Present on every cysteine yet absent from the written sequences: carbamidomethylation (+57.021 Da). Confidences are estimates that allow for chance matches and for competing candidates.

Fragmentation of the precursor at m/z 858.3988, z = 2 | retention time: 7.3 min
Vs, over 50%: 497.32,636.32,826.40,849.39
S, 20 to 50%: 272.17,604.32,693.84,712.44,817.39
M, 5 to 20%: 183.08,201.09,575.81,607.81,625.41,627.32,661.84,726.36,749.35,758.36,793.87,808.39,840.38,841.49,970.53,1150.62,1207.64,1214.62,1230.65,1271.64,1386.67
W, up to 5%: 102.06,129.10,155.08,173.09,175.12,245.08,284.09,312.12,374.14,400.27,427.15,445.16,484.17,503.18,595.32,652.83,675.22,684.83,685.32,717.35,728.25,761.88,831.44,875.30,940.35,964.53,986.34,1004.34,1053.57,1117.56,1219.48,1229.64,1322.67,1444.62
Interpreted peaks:
y1 +R	175.12
y2 +P	272.17
y3 +K	400.27
y4 +P	497.32
y5 +K	625.41
y6 +S	712.44
y7 +E	841.49
y8 +E	970.53
y9 +M(ox)	1117.56
y10 +P	1214.62
y10^2+	607.81
y11 +G	1271.64
y11^2+	636.32
y12 +D	1386.67
y12^2+	693.84
y13^2+ +E	758.36
y14^2+ +A	793.87
b2 +EA	201.09
b4 +ED	445.16
b8	875.30
b9 +E	1004.34
b11 +SK	1219.48
b13 +PK	1444.62
y9-64	1053.57
y10-64	1150.62
y10-64^2+	575.81
y11-64	1207.64
y11-64^2+	604.32
y11-18^2+	627.32
y12-64	1322.67
y12-64^2+	661.84
y12-18^2+	684.83
y12-17^2+	685.32
y13-64^2+	726.36
y13-18^2+	749.35
y14-64^2+	761.88
b2-18	183.08
b3-18	312.12
b4-18	427.15
b5-18	484.17
b7-18	728.25
b9-64	940.35
b9-18	986.34
a1	102.06
a2	173.09
precursor-64^2+	826.40
precursor-18^2+	849.39
internal GP	155.08
internal ED	245.08
internal PM(ox)E	374.14
internal PM(ox)EE	503.18
Best match: EAEDGPM(ox)EESKPKPR, probability 0.99
Modified residues: oxidation on M7
Monoisotopic mass: 1714.7832 Da
Precursor error: -0.1 ppm
Matched intensity: 88%
Bond coverage: 14 of 14
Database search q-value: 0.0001
Precursor neutral mass: 1714.783 Da

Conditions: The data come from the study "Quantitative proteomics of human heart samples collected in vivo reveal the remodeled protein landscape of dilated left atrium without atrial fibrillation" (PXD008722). The sample was sourced from Homo sapiens. Sample details: material: right atrium biopsy; clinical group: mitral valve regurgitation; fraction: 4. The digestion used trypsin. The measurements used Q Exactive as the mass spectrometer and HCD for fragmentation.